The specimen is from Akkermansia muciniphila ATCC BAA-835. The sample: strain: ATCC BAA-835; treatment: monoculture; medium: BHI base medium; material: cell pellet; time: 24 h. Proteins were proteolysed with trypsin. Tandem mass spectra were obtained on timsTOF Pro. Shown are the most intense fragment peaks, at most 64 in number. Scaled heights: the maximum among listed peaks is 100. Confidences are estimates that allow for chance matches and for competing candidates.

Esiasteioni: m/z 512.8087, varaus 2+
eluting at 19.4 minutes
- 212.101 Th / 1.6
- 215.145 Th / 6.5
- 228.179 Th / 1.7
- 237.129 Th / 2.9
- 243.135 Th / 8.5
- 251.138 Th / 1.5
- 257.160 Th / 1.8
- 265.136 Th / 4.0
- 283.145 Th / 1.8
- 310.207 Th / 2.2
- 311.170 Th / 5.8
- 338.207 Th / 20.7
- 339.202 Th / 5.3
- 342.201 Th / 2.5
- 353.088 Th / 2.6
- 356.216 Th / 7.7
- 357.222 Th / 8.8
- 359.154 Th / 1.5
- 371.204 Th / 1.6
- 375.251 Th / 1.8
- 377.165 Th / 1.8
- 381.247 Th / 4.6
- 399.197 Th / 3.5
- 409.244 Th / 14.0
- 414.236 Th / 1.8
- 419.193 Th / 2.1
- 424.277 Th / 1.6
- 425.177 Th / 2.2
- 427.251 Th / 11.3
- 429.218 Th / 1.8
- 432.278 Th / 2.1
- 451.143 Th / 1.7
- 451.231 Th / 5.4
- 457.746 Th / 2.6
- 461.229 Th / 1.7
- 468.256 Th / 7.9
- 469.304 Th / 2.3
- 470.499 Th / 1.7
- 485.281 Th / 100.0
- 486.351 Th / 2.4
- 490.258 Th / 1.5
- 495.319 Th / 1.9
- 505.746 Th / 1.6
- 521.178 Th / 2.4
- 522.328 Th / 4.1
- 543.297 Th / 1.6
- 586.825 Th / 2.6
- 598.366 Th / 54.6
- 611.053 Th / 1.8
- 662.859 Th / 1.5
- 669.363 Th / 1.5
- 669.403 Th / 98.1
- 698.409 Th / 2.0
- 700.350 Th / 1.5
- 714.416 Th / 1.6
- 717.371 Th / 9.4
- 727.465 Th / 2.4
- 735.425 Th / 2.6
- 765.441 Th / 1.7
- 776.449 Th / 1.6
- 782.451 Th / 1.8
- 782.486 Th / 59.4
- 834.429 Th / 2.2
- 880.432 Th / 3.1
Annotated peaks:
mz,ion
485.281,y4
598.366,y5 +L
669.403,y6 +A
782.486,y7 +L
243.135,b2 +EL
356.216,b3 +L
427.251,b4 +A
257.160,y2-NH3
371.204,y3-NH3
468.256,y4-NH3
338.207,b3-H2O
409.244,b4-H2O
522.328,b5-H2O
212.101,int(PN)
311.170,int(PNV)
Peptide call: ELLALPNVR
ID confidence: confident
PTMs: none
Elemental formula: C46H81N13O13
Theoretical neutral mass: 1023.6077 Da
Explained intensity: 76%
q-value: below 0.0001
From protein: Alpha-1,2-fucosyltransferase (Amuc_2087, B2UPL8)
Protein positions: 195-203